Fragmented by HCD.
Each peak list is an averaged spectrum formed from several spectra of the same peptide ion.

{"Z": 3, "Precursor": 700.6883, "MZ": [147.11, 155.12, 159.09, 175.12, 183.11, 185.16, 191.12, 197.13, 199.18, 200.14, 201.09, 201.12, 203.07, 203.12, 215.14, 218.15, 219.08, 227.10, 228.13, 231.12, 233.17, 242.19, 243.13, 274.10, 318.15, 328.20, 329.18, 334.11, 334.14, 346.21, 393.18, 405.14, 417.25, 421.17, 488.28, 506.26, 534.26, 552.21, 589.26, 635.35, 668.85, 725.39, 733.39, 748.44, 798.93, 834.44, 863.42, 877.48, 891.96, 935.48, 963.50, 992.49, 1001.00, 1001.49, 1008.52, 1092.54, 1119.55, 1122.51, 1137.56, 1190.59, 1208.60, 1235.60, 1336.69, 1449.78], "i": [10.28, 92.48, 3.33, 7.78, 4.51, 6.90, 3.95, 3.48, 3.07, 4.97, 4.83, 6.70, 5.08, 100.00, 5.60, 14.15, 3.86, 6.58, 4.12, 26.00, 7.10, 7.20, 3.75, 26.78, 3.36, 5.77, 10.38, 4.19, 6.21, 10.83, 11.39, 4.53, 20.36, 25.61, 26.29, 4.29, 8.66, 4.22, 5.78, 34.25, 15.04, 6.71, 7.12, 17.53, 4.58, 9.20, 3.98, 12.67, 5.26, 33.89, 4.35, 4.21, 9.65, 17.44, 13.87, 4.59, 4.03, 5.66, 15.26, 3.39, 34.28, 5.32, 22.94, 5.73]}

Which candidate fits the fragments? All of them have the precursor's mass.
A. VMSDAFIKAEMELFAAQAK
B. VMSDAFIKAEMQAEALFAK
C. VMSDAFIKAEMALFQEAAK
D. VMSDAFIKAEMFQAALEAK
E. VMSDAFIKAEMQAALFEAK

Best fit: A

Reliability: 99%
Labelled peaks:
| m/z | ion |
|---|---|
| 203.12 | a2 |
| 1208.60 | y11 |
| 635.35 | y6 |
| 935.48 | y17++ |
| 274.10 | internal SDA |
| 488.28 | y5 |
| 231.12 | b2 |
| 421.17 | internal SDAF |
| 1336.69 | y12 |
| 417.25 | y4 |
| 748.44 | y7 |
| 1001.49 | y18++ iso1 |
| 1137.56 | y10 |
| 668.85 | y12++ |
| 218.15 | y2 |
| 1008.52 | y9 |
| 877.48 | y8 |
| 346.21 | y3 |
| 329.18 | y3-NH3 |
| 147.11 | y1 |
| 1001.00 | y18++ |
| 834.44 | y15++ |
| 242.19 | internal IK |
| 725.39 | y13++ |
| 201.12 | y2-NH3 |
| 334.14 | internal DAF |
| 328.20 | y3-H2O |
| 1449.78 | y13 |
| 215.14 | internal EL-CO |
| 891.96 | y16++ |
| 203.07 | internal SD |
| 200.14 | y2-H2O |
| 201.09 | internal AE |
| 1092.54 | b10 |
| 798.93 | y14++ |
| 405.14 | internal MSDA |
| 963.50 | b9 |
| 992.49 | y18-NH3++ |
| 334.11 | internal MSD |
| 1119.55 | y10-H2O |
| 219.08 | internal MS |
| 243.13 | internal EL |
| 1190.59 | y11-H2O |
| 318.15 | b3 |